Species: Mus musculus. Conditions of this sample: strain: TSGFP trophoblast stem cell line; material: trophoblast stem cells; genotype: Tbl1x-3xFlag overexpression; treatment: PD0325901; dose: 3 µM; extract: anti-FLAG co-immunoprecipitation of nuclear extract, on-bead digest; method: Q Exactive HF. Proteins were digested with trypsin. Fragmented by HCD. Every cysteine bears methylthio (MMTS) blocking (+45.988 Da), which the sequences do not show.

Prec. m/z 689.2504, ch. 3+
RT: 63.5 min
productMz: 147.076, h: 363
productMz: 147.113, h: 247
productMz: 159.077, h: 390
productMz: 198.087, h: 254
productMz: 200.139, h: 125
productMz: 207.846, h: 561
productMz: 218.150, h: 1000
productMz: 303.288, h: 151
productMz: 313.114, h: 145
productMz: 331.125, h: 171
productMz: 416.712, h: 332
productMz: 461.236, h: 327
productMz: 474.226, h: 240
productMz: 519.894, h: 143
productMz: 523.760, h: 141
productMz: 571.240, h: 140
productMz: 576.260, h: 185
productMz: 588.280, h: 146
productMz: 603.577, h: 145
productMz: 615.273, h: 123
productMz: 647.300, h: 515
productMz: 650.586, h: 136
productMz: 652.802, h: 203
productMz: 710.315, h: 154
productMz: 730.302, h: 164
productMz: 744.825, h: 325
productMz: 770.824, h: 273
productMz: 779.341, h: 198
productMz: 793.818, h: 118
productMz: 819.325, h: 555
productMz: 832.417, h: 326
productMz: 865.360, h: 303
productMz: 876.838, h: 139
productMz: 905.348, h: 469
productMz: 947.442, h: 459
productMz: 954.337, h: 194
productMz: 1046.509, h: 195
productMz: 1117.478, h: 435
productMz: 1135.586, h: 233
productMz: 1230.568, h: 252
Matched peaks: y2+ at 218.150, y16-H3PO4++ at 819.325, y7+ at 647.300, y18-H3PO4++ at 905.348, y10+ at 947.442, b2+ at 159.077, y9++ at 416.712, y5+ at 461.236, y9+ at 832.417, y15-H3PO4++ at 744.825, b3-H2O+ at 198.087, y1+ at 147.113, y10++ at 474.226, y13++ at 652.802, y11+ at 1046.509, y18++ at 954.337, y6+ at 576.260, b4+ at 331.125, y14++ at 710.315, y12++ at 588.280, b4-H2O+ at 313.114, y11++ at 523.760, y17-H3PO4++ at 876.838, y2-H2O+ at 200.139, y15++ at 793.818
Sequence: GTGDCS[+79.9663]DEEVDGKADGADAK, 99%
PTMs: phosphorylation on S6 | Formula: C75H121N22O40PS2 | Calculated monoisotopic mass: 2064.7289 Da | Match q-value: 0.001 | Species: Mus musculus | Measured neutral mass: 2064.729 Da | Residues whose order the peaks leave open: G1-T2, G3-D4, G12-K13, G16-D18